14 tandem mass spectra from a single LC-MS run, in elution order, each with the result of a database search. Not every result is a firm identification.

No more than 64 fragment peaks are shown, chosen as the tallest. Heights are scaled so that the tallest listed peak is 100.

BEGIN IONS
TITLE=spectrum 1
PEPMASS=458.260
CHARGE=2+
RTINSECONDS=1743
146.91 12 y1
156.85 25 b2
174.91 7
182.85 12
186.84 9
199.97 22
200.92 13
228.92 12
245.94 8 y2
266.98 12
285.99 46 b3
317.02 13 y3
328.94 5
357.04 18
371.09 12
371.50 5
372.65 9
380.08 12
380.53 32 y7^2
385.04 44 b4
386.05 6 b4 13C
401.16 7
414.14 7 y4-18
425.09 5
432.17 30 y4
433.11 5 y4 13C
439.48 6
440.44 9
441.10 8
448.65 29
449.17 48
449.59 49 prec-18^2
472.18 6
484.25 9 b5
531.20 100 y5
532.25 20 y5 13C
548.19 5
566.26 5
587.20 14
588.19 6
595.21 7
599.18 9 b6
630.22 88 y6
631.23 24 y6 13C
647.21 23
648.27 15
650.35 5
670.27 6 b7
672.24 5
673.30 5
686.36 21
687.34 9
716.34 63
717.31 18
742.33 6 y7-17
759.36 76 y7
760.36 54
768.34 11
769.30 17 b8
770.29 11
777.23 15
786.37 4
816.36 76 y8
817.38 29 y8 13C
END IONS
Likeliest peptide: VGEVVDAVK
Est. probability: 0.99
Could also be: none
Elemental formula: C40H70N10O14; Cleavage: one end was not made by the enzyme

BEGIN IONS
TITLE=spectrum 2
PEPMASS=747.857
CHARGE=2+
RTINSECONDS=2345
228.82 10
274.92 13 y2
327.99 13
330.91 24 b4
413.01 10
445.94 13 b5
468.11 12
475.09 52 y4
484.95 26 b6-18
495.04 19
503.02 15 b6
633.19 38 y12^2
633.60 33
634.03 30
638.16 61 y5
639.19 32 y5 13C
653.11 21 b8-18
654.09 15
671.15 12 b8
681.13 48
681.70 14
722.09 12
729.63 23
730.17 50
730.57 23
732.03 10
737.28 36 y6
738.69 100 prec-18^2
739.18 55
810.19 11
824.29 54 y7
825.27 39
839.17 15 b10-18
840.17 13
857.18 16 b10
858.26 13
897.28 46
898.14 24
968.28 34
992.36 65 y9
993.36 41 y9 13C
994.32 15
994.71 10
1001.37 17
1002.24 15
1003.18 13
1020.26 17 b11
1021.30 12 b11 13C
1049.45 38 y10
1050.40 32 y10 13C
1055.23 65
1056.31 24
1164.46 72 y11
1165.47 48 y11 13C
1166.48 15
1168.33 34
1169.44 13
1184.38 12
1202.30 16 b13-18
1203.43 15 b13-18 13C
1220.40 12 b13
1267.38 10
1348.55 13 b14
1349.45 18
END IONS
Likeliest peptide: GGDTN[+0.9840]GPASVYSIQK
Est. probability: 0.98
Could also be: none
Elemental formula: C63H99N17O25

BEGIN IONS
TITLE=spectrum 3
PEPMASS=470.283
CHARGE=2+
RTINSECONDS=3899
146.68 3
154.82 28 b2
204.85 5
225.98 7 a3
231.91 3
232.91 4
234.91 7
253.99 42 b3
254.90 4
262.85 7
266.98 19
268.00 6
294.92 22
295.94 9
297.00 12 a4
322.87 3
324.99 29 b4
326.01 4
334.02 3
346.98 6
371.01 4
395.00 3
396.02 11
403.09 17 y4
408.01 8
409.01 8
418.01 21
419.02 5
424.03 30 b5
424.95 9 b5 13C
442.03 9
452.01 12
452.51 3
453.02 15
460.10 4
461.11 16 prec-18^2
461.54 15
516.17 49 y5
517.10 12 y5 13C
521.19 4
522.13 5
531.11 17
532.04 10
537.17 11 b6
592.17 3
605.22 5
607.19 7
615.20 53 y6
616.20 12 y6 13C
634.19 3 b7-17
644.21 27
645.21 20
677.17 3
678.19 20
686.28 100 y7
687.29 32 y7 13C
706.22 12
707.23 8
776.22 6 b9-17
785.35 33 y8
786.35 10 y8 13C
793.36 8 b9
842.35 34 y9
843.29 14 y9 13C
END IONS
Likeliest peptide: PGVAVLNAAK
Est. probability: 0.99
Could also be: none
Elemental formula: C42H74N12O12; Cleavage: one end was not made by the enzyme

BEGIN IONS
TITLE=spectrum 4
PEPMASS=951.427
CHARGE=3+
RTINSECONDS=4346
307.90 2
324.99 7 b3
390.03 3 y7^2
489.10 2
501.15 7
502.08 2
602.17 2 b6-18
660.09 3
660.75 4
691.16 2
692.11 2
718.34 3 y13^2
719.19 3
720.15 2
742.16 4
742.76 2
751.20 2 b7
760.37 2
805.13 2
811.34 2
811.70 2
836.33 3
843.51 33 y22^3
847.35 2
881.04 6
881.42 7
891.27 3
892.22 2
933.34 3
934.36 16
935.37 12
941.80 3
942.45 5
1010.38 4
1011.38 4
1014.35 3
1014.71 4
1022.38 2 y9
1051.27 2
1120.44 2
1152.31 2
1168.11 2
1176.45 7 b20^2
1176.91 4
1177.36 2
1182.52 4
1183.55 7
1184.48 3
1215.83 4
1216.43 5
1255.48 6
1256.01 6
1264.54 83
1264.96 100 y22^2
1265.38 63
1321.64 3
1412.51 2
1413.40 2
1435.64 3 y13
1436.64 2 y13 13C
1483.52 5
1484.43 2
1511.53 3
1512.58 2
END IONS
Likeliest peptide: NPIPPTMWSYN[+0.9840]DAVQDDKYDPDAAK
Est. probability: 0.70
Could also be: NPIPPTMWSYNDAVQ[+0.9840]DDKYDPDAAK - 0.05; something else - 0.25
The peaks do not settle the modification site.

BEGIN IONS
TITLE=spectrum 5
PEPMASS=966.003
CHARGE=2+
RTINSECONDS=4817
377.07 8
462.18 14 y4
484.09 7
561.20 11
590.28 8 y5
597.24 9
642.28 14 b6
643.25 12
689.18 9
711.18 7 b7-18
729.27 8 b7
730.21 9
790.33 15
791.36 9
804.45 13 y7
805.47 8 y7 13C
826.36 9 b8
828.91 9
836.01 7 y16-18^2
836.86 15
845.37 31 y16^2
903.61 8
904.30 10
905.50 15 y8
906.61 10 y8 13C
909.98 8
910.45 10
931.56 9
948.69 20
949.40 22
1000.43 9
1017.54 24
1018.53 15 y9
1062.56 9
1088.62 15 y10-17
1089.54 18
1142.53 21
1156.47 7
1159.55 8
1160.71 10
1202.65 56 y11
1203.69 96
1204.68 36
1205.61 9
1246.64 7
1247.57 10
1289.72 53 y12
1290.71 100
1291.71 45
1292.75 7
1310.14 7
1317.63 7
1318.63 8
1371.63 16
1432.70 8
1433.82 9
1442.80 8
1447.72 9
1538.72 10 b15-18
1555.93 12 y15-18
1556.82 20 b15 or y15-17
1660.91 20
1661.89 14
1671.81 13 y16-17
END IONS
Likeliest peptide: IEN[+0.9840]GNISPSLTTLQSLSR
Est. probability: 0.80
Could also be: IENGN[+0.9840]ISPSLTTLQSLSR - 0.20
The peaks do not settle the modification site.

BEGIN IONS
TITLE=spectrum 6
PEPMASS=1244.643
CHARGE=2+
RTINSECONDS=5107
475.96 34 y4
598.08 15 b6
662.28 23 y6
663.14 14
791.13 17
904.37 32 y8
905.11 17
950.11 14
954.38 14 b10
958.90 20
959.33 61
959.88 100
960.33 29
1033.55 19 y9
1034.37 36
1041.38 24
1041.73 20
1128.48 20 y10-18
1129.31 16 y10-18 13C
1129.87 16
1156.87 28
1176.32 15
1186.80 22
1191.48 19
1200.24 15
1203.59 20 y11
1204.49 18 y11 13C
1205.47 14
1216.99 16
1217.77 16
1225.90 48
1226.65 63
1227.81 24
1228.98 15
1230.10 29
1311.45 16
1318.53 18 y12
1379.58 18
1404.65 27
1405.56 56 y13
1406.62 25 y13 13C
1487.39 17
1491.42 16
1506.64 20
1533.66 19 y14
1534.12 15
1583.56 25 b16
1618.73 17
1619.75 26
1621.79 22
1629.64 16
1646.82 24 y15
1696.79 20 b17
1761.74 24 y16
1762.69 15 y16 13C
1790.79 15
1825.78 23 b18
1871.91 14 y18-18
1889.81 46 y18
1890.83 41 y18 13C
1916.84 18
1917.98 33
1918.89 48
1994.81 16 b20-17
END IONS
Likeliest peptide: AVQEAVGADLQSN[+0.9840]GLELESVSLTR selected as M+1
Est. probability: 0.80
Could also be: something else - 0.20

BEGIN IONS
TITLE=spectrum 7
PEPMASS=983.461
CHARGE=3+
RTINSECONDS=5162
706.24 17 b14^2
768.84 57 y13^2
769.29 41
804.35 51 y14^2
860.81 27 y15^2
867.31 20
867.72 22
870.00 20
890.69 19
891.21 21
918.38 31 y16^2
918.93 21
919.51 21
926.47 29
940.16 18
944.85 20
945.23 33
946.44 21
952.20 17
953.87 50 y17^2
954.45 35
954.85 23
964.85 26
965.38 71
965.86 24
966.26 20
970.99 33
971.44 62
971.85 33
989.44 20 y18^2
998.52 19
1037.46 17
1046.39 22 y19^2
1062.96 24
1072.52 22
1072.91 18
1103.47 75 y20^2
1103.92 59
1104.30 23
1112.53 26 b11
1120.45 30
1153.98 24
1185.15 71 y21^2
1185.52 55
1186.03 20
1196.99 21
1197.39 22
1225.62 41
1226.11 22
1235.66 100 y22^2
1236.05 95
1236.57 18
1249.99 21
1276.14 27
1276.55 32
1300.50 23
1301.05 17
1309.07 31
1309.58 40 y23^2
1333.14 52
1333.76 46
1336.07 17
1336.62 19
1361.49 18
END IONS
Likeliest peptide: ADGSFTYDLAADIAPGDHVTETVQYYK selected as M+1
Est. probability: 0.90
Could also be: none
Elemental formula: C132H191N31O46; Protein match: Autoaggregation protein (HLI17_26530, A0A7Y2R9C2); Location: 182-208

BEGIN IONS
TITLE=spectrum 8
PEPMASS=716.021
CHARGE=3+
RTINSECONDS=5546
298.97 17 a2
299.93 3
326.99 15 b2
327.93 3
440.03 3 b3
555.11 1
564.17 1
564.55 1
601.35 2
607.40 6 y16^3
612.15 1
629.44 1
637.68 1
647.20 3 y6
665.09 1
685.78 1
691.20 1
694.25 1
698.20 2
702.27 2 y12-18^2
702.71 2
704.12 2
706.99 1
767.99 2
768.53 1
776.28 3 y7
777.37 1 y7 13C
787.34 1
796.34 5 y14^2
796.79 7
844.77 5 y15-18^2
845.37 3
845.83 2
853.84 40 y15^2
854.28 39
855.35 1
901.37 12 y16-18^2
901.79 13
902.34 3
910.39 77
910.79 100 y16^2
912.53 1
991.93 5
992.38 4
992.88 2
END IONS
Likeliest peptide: YYLN[+0.9840]GIFFHTIESNGELK
Est. probability: 0.98
Could also be: none
Elemental formula: C101H144N22O30

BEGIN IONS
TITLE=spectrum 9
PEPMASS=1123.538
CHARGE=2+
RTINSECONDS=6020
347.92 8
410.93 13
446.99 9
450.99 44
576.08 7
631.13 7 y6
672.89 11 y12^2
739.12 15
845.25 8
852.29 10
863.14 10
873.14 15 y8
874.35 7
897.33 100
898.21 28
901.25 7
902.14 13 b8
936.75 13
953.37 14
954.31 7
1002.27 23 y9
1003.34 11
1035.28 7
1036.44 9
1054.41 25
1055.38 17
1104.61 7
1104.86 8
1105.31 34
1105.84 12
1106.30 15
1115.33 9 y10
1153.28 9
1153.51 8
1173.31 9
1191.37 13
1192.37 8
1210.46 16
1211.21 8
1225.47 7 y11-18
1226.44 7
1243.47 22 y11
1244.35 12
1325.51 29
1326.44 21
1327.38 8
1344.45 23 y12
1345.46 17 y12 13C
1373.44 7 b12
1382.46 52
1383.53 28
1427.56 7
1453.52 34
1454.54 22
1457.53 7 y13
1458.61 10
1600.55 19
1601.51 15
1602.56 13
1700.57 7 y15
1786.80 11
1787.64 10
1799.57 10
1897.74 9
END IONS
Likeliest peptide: GDMLQ[+0.9840]DQLTQLENQANSIAR
Est. probability: 0.60
Could also be: GDMLQDQ[+0.9840]LTQLENQANSIAR - 0.25; something else - 0.15
The peaks do not settle the modification site.

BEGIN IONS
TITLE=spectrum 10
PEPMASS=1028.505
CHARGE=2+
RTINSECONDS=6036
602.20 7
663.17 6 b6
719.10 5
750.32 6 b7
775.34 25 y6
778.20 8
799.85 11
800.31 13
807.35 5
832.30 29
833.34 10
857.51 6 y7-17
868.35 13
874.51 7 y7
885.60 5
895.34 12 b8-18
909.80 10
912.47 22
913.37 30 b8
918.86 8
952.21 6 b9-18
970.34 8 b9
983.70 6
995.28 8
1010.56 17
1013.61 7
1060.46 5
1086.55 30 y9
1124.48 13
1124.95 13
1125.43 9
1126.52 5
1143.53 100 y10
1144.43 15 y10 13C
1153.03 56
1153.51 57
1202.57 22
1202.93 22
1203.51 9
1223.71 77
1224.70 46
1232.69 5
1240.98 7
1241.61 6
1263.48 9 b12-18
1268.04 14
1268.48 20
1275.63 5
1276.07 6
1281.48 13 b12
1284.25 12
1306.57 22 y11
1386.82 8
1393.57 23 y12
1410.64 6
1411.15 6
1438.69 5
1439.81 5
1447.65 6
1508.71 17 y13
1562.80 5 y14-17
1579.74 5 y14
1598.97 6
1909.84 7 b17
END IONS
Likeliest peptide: FIDTADSYGPDVSEWLIK
Est. probability: 0.90
Could also be: none
Elemental formula: C95H138N20O31; Cleavage: one end was not made by the enzyme

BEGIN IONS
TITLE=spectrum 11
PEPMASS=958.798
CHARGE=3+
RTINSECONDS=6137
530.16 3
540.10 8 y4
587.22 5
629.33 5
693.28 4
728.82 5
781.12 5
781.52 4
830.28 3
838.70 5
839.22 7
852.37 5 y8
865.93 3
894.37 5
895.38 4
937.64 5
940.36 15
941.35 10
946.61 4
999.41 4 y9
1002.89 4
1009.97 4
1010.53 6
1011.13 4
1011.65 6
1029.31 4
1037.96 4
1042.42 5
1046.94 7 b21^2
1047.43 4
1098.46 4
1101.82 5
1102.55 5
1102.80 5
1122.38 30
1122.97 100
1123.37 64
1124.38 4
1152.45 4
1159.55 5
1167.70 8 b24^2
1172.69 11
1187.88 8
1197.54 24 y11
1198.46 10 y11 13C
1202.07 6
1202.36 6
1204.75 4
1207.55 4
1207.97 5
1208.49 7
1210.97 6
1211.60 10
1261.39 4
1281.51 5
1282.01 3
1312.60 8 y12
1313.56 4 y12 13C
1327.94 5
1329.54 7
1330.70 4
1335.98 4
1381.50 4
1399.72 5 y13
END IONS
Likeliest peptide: SIDHAFTATSLTSAASDPTFAGALSFMR selected as M+1
Est. probability: 0.90
Could also be: none
Elemental formula: C126H193N33O42S

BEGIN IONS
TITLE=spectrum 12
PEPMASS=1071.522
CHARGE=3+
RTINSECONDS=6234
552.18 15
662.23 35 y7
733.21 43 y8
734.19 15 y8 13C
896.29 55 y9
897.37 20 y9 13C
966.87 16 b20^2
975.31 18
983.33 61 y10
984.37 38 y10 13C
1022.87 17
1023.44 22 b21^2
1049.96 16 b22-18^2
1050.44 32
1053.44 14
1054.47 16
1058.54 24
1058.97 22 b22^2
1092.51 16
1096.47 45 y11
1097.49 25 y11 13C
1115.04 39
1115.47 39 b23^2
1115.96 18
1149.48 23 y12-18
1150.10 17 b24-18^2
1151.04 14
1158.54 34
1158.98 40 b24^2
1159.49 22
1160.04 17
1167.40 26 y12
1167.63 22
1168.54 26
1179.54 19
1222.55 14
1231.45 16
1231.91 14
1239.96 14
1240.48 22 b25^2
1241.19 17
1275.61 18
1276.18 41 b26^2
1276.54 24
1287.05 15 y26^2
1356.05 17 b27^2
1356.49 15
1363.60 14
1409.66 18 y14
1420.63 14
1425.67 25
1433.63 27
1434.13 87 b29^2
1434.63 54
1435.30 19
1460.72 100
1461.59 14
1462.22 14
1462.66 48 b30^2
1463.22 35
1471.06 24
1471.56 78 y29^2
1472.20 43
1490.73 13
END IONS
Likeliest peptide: GGGVPC[+57.0215]LVAVHQNASGN[+0.9840]ALELALSYAC[+57.0215]GVGGGR
Est. probability: 0.40
Could also be: GGGVPC[+57.0215]LVAVHQN[+0.9840]ASGNALELALSYAC[+57.0215]GVGGGR - 0.35; GGGVPC[+57.0215]LVAVHQ[+0.9840]NASGNALELALSYAC[+57.0215]GVGGGR - 0.10
The peaks do not settle the modification site.

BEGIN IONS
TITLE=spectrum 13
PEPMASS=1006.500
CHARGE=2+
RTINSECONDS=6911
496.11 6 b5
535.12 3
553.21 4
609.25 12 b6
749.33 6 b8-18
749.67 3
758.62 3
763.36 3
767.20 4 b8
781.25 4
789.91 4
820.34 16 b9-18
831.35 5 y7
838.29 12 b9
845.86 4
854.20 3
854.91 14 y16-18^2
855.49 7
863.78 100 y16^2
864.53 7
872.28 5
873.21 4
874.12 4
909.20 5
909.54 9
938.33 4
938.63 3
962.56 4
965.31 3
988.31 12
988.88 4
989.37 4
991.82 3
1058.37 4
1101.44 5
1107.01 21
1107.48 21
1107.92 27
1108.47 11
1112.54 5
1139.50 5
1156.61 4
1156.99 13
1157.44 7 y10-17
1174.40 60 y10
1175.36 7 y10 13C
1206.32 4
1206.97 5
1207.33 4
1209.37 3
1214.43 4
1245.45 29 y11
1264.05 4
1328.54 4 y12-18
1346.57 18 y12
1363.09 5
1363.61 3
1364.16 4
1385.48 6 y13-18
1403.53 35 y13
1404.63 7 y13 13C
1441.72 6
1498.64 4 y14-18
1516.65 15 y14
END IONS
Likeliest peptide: N[+0.9840]GIPILGTAPDMIDLAEDR
Est. probability: 0.85
Could also be: something else - 0.15
Elemental formula: C86H142N22O31S

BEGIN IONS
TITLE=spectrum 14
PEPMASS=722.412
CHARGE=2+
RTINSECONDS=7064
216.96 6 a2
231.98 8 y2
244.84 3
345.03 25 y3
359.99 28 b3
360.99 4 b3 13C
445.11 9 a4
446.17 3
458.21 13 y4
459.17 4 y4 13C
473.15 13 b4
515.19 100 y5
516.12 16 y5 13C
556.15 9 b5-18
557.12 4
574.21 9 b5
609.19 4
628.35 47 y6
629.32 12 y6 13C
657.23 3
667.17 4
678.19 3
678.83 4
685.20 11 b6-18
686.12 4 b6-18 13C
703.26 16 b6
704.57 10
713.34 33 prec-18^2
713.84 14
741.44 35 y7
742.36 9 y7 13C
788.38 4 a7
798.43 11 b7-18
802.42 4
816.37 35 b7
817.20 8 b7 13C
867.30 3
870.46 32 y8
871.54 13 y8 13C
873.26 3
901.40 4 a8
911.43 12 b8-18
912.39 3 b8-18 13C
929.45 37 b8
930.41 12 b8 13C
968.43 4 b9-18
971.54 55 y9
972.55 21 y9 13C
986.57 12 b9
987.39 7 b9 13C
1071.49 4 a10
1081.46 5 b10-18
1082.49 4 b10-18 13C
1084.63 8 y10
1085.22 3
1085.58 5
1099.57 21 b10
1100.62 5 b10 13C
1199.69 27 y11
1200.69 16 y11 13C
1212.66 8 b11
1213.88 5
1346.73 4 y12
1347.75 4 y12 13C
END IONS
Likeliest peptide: PFDLTELIGIIGR
Est. probability: 0.99
Could also be: none
Elemental formula: C67H110N16O19

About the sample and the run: The sample was sourced from Rhizobium cf. leguminosarum. Sample details: material: whole cell lysate; treatment: sulfoquinovose. Proteins were digested with trypsin. Instrument: LTQ Orbitrap Elite; fragmentation: CID. Fragment tolerance: 0.5 m/z.